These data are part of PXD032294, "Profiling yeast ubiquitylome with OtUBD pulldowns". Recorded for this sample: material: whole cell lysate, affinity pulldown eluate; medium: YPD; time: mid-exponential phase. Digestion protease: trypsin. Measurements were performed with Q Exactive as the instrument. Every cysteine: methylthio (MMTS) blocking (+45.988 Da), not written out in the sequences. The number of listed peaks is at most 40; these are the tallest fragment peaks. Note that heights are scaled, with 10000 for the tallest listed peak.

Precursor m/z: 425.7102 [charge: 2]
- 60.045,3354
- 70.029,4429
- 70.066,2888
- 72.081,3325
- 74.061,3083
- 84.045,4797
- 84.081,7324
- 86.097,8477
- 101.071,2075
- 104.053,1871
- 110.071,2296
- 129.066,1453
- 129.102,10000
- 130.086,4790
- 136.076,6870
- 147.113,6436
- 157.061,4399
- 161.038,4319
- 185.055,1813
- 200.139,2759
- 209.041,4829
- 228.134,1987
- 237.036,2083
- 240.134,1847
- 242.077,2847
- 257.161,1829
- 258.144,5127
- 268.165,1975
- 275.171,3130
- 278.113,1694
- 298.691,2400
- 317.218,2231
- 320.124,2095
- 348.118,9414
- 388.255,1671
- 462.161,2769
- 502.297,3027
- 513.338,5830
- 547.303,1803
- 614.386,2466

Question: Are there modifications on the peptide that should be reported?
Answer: Negative.

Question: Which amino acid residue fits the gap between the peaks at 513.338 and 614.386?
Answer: That is a gap of 101.048, so it matches threonine (T) (residue mass 101.048).

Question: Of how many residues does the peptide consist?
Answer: Peptide length = 8 residues.

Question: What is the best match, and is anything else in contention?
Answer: SCTPVAVK, 0.99

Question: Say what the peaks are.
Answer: a1 = 60.045 | Imm-P = 70.066 | Imm-V = 72.081 | Imm-T = 74.061 | Imm-K-NH3 = 84.081 | y1-H2O = 129.102 | y1-NH3 = 130.086 | y1 = 147.113 | a2 = 209.041 | b2 = 237.036 | internal PVA = 268.165 | y6-H2O++ = 298.691 | y3 = 317.218 | y5 = 513.338 | y6 = 614.386

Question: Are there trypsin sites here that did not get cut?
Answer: Zero.

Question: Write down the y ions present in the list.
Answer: y1, y3, y5 and y6.

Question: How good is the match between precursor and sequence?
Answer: With a calculated m/z of 425.7117, the error comes to -3.5 ppm.